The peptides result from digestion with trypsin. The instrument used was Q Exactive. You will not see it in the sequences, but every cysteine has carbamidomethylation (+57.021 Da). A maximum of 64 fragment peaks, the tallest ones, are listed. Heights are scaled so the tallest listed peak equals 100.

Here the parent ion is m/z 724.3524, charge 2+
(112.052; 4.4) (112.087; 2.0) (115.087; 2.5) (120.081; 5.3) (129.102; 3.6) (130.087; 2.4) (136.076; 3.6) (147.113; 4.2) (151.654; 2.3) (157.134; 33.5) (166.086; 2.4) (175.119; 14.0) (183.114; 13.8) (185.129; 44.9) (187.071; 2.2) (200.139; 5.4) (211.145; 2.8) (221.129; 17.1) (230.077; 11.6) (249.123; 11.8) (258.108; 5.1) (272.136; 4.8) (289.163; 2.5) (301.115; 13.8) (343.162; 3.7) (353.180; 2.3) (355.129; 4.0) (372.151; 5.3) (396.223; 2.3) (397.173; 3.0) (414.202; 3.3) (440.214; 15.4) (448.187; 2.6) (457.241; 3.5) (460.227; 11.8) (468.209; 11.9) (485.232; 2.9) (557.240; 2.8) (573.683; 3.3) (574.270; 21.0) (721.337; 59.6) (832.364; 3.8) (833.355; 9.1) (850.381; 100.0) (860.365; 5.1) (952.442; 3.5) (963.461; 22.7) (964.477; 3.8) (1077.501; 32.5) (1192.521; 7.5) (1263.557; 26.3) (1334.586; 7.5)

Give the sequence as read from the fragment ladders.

The precursor is at m/z 724.3524, its charge is 2+, and its neutral mass is 1446.690 Da.

Reading from the C-terminal end, the y series starts at water plus a proton (19.018):
y1 175.119: +156.101 = R
y2 289.163: +114.044 = N
y4 460.227: +171.064 = possibly G + N (order not shown)
y5 574.270: +114.043 = N
y6 721.337: +147.067 = F
y7 850.381: +129.044 = E
y8 963.461: +113.080 = L/I
y9 1077.501: +114.040 = N
y10 1192.521: +115.020 = D
y11 1263.557: +71.036 = A
y12 1334.586: +71.029 = A
Difference between MH+ and the last y ion: 113.11 = L/I

Stepping through the b ions from the N-terminus, beginning from a proton (1.007):
b2 185.129: +184.122 = possibly A + L/I (order not shown)
b 485.232: +300.103 = possibly H + Y, or N + W (order not shown)

Putting the steps together: LAADNLEFN[gap 171.064]NR. This is not a full sequence. Any L could be I.

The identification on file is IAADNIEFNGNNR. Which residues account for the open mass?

The gap of 171.064 is GN, calculated 171.064.
Its calculated mass is 1446.685 Da, and the precursor gives 1446.690.

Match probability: 99%
Peak annotations:
112.087,R-NH3 immonium
120.081,F immonium
157.134,a2
175.119,y1
185.129,b2
187.071,int. AD
230.077,int. DN
258.108,int. AAD
272.136,y2-NH3
289.163,y2
301.115,int. ADN
343.162,int. DNI
353.180,b4-H2O
372.151,int. AADN
457.241,a5
460.227,y4
468.209,b5-NH3
485.232,b5
557.240,y5-NH3
574.270,y5
721.337,y6
832.364,y7-H2O
833.355,y7-NH3
850.381,y7
963.461,y8
1077.501,y9
1192.521,y10
1263.557,y11
1334.586,y12